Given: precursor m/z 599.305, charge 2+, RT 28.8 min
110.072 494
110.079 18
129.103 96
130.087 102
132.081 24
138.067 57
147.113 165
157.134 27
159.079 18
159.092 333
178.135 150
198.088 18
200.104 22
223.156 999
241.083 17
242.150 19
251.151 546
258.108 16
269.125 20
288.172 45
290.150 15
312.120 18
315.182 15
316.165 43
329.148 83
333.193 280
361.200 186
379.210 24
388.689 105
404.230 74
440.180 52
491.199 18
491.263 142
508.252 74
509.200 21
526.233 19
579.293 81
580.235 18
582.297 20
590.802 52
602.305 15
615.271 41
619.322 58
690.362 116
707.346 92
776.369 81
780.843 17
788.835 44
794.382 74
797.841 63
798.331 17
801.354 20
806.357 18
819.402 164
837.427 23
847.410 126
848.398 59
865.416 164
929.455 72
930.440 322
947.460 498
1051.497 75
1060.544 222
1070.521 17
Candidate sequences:
#1 HIQEAQSAWK (confidence 99%)
Mods: none
Theoretical neutral mass: 1196.5938 Da
Bond coverage: 9 of 9
From protein: Probable splicing factor YJU2B (YJU2B, P13994)
Protein positions: 168-177
Species: Homo sapiens
Precursor neutral mass: 1196.595 Da
Order taken from the database: none
Labelled peaks: 110.072 (imm. H) | 129.103 (y1-H2O) | 130.087 (y1-NH3) | 147.113 (y1) | 159.092 (imm. W) | 200.104 (AQ internal) | 223.156 (a2) | 242.150 (IQ internal) | 251.151 (b2) | 258.108 (QE internal) | 290.150 (b5^2+) | 315.182 (y2-H2O) | 316.165 (y2-NH3) | 329.148 (QEA internal) | 333.193 (y2) | 361.200 (b3-H2O) | 379.210 (b3) | 388.689 (b7-H2O^2+) | 404.230 (y3) | 491.263 (y4) | 508.252 (b4) | 579.293 (b5) | 619.322 (y5) | 690.362 (y6) | 707.346 (b6) | 776.369 (b7-H2O) | 794.382 (b7) | 819.402 (y7) | 837.427 (a8) | 847.410 (b8-H2O) | 848.398 (b8-NH3) | 865.416 (b8) | 929.455 (y8-H2O) | 930.440 (y8-NH3) | 947.460 (y8) | 1051.497 (b9) | 1060.544 (y9)

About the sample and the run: The sample material stems from Homo sapiens. Ions fragmented via HCD.